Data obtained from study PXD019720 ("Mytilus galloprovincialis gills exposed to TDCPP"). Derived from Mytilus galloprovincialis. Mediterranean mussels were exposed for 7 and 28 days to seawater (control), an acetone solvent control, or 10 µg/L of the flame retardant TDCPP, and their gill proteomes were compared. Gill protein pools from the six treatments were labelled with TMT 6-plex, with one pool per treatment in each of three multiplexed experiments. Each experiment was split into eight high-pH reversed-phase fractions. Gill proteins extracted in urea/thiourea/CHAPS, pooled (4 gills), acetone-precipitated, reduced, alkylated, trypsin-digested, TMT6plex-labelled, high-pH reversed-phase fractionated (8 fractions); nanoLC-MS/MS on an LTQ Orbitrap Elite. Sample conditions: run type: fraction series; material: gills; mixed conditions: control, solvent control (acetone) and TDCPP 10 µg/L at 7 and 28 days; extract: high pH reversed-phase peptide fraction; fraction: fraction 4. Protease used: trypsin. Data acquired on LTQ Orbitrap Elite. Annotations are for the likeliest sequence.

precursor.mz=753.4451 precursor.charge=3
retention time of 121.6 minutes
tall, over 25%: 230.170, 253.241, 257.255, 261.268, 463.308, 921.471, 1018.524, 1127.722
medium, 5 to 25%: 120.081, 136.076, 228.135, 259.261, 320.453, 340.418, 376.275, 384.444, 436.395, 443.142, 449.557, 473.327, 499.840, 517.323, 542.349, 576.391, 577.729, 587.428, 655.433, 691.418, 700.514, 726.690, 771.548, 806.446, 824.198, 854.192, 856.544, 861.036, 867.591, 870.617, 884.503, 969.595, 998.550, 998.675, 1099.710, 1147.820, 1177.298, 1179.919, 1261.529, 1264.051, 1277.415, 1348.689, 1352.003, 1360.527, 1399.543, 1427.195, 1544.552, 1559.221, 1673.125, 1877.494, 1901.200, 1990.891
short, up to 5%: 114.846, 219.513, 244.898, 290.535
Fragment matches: {"y1 +K(+229.16)": 376.275, "y2 +S": 463.308, "y3 +L": 576.391, "y4 +D": 691.418, "y5 +D": 806.446, "y6 +D": 921.471, "y7 +P": 1018.524, "b1 +(+229.16)-K(+229.16)": 587.428, "b2 +I": 700.514, "b3 +A": 771.548, "b4 +V": 870.617, "b5 +Q": 998.675, "b5²⁺": 499.840, "b6 +E": 1127.722, "int. PDDD": 443.142, "tag ion": 230.170}
Candidates, best first: {"(+229.16)-K(+229.16)IAVQEIPDDDLSK(+229.16)": "very strong"}
Modifications: a TMT 6/10/11-plex tag on the N-terminus, a TMT 6/10/11-plex tag on K1 and a TMT 6/10/11-plex tag on K14 | Calculated monoisotopic mass: 2257.3138 Da | Share of listed intensity explained: 43% | Source protein: Lysine-specific demethylase 8 (MGAL_10B018325, A0A8B6EKY0) | Residues: 338-351 | Organism: Mytilus galloprovincialis | Measured neutral mass: 2257.313 Da | Order taken from the database: none